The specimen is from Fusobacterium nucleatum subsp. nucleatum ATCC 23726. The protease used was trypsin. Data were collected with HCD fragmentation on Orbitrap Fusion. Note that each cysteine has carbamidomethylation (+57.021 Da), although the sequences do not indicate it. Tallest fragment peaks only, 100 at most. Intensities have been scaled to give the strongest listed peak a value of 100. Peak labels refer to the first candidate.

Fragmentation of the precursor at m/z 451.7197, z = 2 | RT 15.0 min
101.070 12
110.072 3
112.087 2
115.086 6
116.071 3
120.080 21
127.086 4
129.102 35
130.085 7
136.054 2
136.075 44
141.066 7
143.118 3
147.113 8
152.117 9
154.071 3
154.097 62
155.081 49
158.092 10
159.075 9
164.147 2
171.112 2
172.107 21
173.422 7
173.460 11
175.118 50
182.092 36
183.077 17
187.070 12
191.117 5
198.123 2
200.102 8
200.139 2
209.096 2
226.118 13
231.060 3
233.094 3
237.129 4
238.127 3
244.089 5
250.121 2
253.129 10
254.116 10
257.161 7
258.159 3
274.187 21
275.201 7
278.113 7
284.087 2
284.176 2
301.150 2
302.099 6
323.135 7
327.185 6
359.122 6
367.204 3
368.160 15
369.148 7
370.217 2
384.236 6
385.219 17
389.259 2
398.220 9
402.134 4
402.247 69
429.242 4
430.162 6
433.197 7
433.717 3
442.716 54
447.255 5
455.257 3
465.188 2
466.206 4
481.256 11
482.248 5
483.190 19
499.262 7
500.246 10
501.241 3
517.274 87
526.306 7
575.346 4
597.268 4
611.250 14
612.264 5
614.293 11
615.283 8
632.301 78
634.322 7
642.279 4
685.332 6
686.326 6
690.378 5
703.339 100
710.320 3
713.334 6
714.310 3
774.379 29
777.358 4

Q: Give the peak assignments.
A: 175.118 = y1 | 274.187 = y2 | 402.247 = y3 | 517.274 = y4 | 632.301 = y5 | 703.339 = y6 | 774.379 = y7 | 200.102 = b2 | 158.092 = y1-NH3 | 257.161 = y2-NH3 | 384.236 = y3-H2O | 385.219 = y3-NH3 | 499.262 = y4-H2O | 500.246 = y4-NH3 | 614.293 = y5-H2O | 615.283 = y5-NH3 | 685.332 = y6-H2O | 182.092 = b2-H2O | 183.077 = b2-NH3 | 253.129 = b3-H2O | 254.116 = b3-NH3 | 368.160 = b4-H2O | 483.190 = b5-H2O | 611.250 = b6-H2O | 710.320 = b7-H2O | 101.070 = a1 | 172.107 = a2 | 442.716 = prec-H2O++ | 159.075 = internal-AD-CO | 187.070 = internal-AD | 231.060 = internal-DD | 302.099 = internal-ADD | 359.122 = internal-DDQ | 112.087 = imm(R-NH3)

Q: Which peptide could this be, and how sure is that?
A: QAADDQVR [99%]